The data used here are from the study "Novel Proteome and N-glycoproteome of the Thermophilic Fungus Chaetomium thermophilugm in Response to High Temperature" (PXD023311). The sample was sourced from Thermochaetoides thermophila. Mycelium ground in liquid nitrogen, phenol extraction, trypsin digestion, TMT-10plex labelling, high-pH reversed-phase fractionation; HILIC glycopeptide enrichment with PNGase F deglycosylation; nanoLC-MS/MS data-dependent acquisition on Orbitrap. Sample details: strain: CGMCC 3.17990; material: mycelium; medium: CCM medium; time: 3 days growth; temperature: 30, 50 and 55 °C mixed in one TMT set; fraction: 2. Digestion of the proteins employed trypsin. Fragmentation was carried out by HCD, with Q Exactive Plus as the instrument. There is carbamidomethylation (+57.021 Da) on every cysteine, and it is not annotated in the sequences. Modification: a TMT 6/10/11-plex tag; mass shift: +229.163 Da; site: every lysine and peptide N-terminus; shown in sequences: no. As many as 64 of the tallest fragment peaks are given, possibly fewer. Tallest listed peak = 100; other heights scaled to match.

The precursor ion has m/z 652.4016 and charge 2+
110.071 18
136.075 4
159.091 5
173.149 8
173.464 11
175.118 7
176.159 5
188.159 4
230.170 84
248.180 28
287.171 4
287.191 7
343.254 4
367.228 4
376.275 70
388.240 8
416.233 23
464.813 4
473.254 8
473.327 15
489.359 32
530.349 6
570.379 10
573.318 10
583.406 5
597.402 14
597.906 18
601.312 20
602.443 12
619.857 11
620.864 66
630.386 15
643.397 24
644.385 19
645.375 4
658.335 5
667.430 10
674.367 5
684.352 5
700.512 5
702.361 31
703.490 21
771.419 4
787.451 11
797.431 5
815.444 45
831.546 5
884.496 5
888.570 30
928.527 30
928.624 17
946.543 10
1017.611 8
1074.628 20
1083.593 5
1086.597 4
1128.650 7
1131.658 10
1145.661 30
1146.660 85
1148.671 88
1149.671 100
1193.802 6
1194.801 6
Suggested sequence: GEGQTILK
Match probability: 99%
Also possible: nothing close
Formula: C52[13C]8H104N12[15N]2O17
Calculated mass: 1302.7913 Da
Matched intensity: 41%
Cleavages seen: 7 of 7
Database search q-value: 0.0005
From protein: DNA mismatch repair protein msh2-like protein (CTHT_0016610, G0S2B1)
Protein positions: 619-626
Species: Chaetomium thermophilum
Neutral mass: 1302.789 Da
Order not fixed by the main ion series: none
Annotated peaks: y1 = 376.275 | y2 = 489.359 | y3 = 602.443 | y4 = 703.490 | y5 = 831.546 | y6 = 888.570 | y7 = 1017.611 | b1 = 287.191 | b2 = 416.233 | b3 = 473.254 | b4 = 601.312 | b5 = 702.361 | b6 = 815.444 | b7 = 928.527 | b5-H2O = 684.352 | b6-H2O = 797.431 | a2 = 388.240 | a4 = 573.318 | a5 = 674.367 | a6 = 787.451 | p-H2O 2+ = 643.397 | intact tag = 230.170